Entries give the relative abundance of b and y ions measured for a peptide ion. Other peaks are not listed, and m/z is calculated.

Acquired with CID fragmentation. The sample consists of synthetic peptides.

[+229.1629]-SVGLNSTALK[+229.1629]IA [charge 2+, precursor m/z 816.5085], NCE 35
317.2022|7 (b_1)
416.2707|7 (b_2)
473.2921|9 (b_3)
560.3969|10 (y_3)
586.3762|9 (b_4)
673.4810|8 (y_4)
700.4191|13 (b_5)
715.4426|100 (b_10²⁺)
744.5181|8 (y_5)
771.9846|45 (b_11²⁺)
787.4511|6 (b_6)
845.5658|7 (y_6)
888.4988|6 (b_7)
932.5978|11 (y_7)
959.5359|8 (b_8)
1046.6407|14 (y_8)
1072.6200|10 (b_9)
1159.7247|4 (y_9)
1216.7462|16 (y_10)
1315.8147|7 (y_11)

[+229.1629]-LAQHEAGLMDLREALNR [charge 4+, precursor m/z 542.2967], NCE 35
340.2081|7 (b_4²⁺)
343.2543|1 (b_1)
404.7294|11 (b_5²⁺)
414.2914|3 (b_2)
436.2591|100 (y_7²⁺)
440.2479|7 (b_6²⁺)
468.7587|7 (b_7²⁺)
493.7725|1 (y_8²⁺)
525.3007|4 (b_8²⁺)
559.2928|2 (y_9²⁺)
590.8209|2 (b_9²⁺)
602.3256|1 (y_5)
615.8348|1 (y_10²⁺)
644.3455|9 (y_11²⁺)
648.3344|55 (b_10²⁺)
679.8641|28 (y_12²⁺)
744.3854|11 (y_13²⁺)
808.4515|2 (b_5)

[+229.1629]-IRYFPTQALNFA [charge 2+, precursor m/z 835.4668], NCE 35
343.2543|1 (b_1)
351.1663|1 (y_3)
499.3554|2 (b_2)
568.3267|12 (b_7²⁺)
603.8453|42 (b_8²⁺)
660.3873|44 (b_9²⁺)
662.4187|3 (b_3)
663.3461|1 (y_6)
717.4088|100 (b_10²⁺)
790.9430|89 (b_11²⁺)
809.4871|17 (b_4)
861.4465|5 (y_8)
906.5399|1 (b_5)
1007.5876|4 (b_6)
1008.5149|2 (y_9)
1135.6461|8 (b_7)
1206.6832|11 (b_8)
1319.7673|15 (b_9)
1327.6793|3 (y_11)
1433.8103|6 (b_10)

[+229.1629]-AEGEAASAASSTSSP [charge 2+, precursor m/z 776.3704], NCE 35
301.2073|3 (b_1)
478.2144|2 (y_5)
565.2464|6 (y_6)
616.3140|5 (b_4)
636.2835|6 (y_7)
687.3511|11 (b_5)
707.3206|3 (y_8)
758.3882|100 (b_6)
794.3527|5 (y_9)
845.4202|6 (b_7)
865.3898|2 (y_10)
916.4573|8 (b_8)
936.4269|2 (y_11)
987.4944|13 (b_9)
1074.5265|5 (b_10)
1161.5585|2 (b_11)
1251.5336|5 (y_14)
1262.6062|6 (b_12)
1349.6382|3 (b_13)
1436.6703|3 (b_14)

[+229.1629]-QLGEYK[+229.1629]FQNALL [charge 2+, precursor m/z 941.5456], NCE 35
358.2288|6 (b_1)
471.3128|5 (b_2)
528.3343|3 (b_3)
589.3527|7 (b_6²⁺)
657.3769|8 (b_4)
662.8869|10 (b_7²⁺)
705.3930|1 (y_6)
726.9162|21 (b_8²⁺)
783.9377|59 (b_9²⁺)
819.4562|100 (b_10²⁺)
820.4402|29 (b_5)
875.9982|93 (b_11²⁺)
1062.6509|4 (y_7)
1177.6981|5 (b_6)
1225.7142|6 (y_8)
1324.7666|3 (b_7)
1354.7568|1 (y_9)
1411.7783|5 (y_10)
1452.8251|1 (b_8)
1524.8623|5 (y_11)

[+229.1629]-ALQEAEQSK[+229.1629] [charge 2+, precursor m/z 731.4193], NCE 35
301.2073|42 (b_1)
360.7081|3 (y_4²⁺)
376.2757|100 (y_1)
414.2914|24 (b_2)
463.3078|26 (y_2)
524.7772|5 (y_7²⁺)
542.3500|34 (b_3)
581.3193|16 (y_8²⁺)
591.3663|47 (y_3)
671.3926|74 (b_4)
720.4089|47 (y_4)
742.4297|16 (b_5)
791.4460|68 (y_5)
871.4723|39 (b_6)
920.4886|26 (y_6)
999.5308|26 (b_7)
1048.5472|32 (y_7)
1086.5629|55 (b_8)
1161.6312|47 (y_8)

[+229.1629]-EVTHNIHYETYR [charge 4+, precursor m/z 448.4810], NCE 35
175.1190|5 (y_1)
284.6399|3 (y_4²⁺)
338.1823|6 (y_2)
348.6975|27 (b_4²⁺)
354.1961|19 (b_7³⁺)
359.2128|13 (b_1)
366.1716|32 (y_5²⁺)
405.7190|61 (b_5²⁺)
408.5505|13 (b_8³⁺)
411.5317|27 (y_9³⁺)
434.7010|24 (y_6²⁺)
439.2299|93 (y_3)
451.5647|1 (b_9³⁺)
458.2812|17 (b_2)
462.2610|31 (b_6²⁺)
478.2371|9 (y_11³⁺)
485.2473|12 (b_10³⁺)
491.2431|12 (y_7²⁺)
530.7905|100 (b_7²⁺)
539.6017|9 (b_11³⁺)
548.2645|43 (y_8²⁺)
559.3289|20 (b_3)
568.2725|37 (y_4)
612.3221|6 (b_8²⁺)
616.7940|37 (y_9²⁺)
667.3178|3 (y_10²⁺)
676.8434|2 (b_9²⁺)
696.3878|4 (b_4)
731.3359|22 (y_5)
810.4307|3 (b_5)
868.3948|4 (y_6)
923.5148|12 (b_6)

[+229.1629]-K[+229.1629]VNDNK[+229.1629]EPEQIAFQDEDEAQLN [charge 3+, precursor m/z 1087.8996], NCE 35
458.2868|21 (b_4²⁺)
587.4281|5 (b_1)
686.4965|8 (b_2)
693.9373|10 (b_6²⁺)
758.4586|87 (b_7²⁺)
800.5394|5 (b_3)
806.9849|3 (b_8²⁺)
818.3527|3 (y_7)
871.5062|46 (b_9²⁺)
915.5664|31 (b_4)
935.5355|82 (b_10²⁺)
992.0775|49 (b_11²⁺)
1027.5961|100 (b_12²⁺)
1029.6094|23 (b_5)
1101.1302|33 (b_13²⁺)
1165.1595|26 (b_14²⁺)
1174.0662|5 (y_18²⁺)
1208.5066|5 (y_10)
1222.6731|38 (b_15²⁺)
1279.5437|5 (y_11)
1287.1943|15 (b_16²⁺)
1344.7079|26 (b_17²⁺)
1386.8672|3 (b_6)
1409.2291|15 (b_18²⁺)
1444.7477|28 (b_19²⁺)
1508.7770|13 (b_20²⁺)
1515.9098|8 (b_7)
1746.7817|5 (y_15)